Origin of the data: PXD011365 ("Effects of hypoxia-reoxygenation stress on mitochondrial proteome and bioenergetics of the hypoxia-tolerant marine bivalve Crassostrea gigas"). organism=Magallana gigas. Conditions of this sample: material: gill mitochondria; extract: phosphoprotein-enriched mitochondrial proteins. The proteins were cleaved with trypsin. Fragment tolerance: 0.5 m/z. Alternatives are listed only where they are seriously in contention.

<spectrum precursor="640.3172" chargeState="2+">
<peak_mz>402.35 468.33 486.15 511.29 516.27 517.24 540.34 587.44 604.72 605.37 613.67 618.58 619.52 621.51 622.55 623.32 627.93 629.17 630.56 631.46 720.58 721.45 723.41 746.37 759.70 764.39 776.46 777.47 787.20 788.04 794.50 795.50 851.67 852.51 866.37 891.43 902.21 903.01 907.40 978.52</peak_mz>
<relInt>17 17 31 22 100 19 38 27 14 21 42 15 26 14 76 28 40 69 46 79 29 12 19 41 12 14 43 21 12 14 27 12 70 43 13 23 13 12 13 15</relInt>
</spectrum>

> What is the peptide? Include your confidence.
EATSDFINNLR
Assignment confidence: 0.99

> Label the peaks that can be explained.
516.27: y4+
631.46: prec-H2O++
629.17: y5+
776.46: y6+
746.37: b7-H2O+
540.34: y9++
486.15: b5-H2O+
891.43: y7+
777.47: y6+ iso1
517.24: y4+ iso1
402.35: y3+
978.52: y8+
764.39: b7+

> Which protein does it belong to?
Mitochondrial potassium channel ATP-binding subunit (CGI_10015190, K1PYF9), residues 156 to 166.